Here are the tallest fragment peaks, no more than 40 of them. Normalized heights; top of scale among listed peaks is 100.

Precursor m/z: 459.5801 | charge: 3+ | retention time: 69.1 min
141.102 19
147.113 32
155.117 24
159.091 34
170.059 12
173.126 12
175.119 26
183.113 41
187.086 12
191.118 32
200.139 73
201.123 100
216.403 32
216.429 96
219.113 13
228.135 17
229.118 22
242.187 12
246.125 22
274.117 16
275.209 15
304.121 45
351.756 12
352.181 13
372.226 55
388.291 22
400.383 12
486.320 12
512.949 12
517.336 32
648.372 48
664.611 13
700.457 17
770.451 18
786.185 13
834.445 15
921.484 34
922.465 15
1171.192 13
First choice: NLDLSWMELKK [0.99]
Modified residues: none
Molecular formula: C62H101N15O18S
Share of listed intensity explained: 30%
Cleavages seen: 8 of 10
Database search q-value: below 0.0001
Protein match: Nucleoporin 160 (NUP160, F1MZR0)
Position in protein: 452-462
Taxon: Bos taurus
Observed mass: 1375.718 Da
Fragment matches: {"y1": 147.113, "imm. W": 159.091, "a2": 200.139, "b2": 228.135, "y2": 275.209, "y3": 388.291, "y4": 517.336, "y5": 648.372, "y6": 834.445, "y7": 921.484}

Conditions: Taxonomy: Bos taurus. Experimental condition: material: anterior pituitary; time: 21 weeks of age. Protein cleavage by trypsin. How were the spectra acquired? On Q Exactive HF, using HCD.